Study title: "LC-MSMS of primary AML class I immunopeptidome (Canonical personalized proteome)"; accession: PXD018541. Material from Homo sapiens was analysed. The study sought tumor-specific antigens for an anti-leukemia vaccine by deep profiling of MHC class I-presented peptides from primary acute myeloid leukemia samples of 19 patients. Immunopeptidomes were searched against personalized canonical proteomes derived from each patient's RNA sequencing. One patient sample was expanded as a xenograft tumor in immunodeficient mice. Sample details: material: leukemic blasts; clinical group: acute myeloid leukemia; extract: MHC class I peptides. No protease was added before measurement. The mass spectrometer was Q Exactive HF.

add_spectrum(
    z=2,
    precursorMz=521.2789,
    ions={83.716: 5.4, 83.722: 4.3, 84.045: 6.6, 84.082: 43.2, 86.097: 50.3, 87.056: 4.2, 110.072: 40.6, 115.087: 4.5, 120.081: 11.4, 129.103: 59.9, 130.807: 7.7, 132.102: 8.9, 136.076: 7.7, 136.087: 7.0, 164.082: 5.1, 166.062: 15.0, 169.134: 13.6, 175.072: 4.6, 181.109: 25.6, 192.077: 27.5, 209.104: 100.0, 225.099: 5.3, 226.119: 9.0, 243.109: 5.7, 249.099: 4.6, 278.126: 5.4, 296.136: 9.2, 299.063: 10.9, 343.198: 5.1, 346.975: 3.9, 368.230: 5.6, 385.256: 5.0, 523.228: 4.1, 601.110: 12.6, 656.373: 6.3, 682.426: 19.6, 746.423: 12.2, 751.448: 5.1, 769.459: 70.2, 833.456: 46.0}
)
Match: AHSTIM[+15.9949]PRL, probability 0.99
Modifications: oxidation on M6
Molecular formula: C44H76N14O13S
Calculated monoisotopic mass: 1040.5437 Da
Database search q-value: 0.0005
From protein: DNA replication licensing factor MCM4 (MCM4, P33991)
Protein positions: 694-702
Measured neutral mass: 1040.543 Da
Order not shown by the fragments: A1-H2, T4-M6, P7-R8
Peak labels:
m/z 86.097: immonium L/I
m/z 110.072: immonium H
m/z 132.102: y(1)
m/z 181.109: a(2)
m/z 209.104: b(2)
m/z 225.099: internal HS
m/z 278.126: b(3)-18
m/z 296.136: b(3)
m/z 368.230: y(3)-17
m/z 385.256: y(3)
m/z 682.426: y(6)-64
m/z 746.423: y(6)
m/z 769.459: y(7)-64
m/z 833.456: y(7)